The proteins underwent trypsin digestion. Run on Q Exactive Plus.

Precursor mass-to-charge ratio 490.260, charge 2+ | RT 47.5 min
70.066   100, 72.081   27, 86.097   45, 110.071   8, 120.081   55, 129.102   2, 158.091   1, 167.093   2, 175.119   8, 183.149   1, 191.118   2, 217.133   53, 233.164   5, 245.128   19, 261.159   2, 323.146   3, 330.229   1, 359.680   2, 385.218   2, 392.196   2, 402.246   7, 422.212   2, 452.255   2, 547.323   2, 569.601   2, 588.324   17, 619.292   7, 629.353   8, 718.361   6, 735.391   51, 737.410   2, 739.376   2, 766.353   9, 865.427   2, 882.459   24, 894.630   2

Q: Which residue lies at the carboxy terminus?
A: R, arginine.

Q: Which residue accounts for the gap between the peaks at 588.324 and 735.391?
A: Here the gap is 147.067, a match for phenylalanine (F) with its residue mass of 147.068.

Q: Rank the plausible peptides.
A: PFFWNLR (0.99)

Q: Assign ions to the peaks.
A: imm(P) 70.066; imm(L/I) 86.097; imm(F) 120.081; y1-NH3 158.091; y1 175.119; a2 217.133; b2 245.128; y3-NH3 385.218; b3 392.196; y3 402.246; y4 588.324; y5-NH3 718.361; y5 735.391; y6-NH3 865.427; y6 882.459

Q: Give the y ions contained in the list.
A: y1, y3, y4, y5 and y6.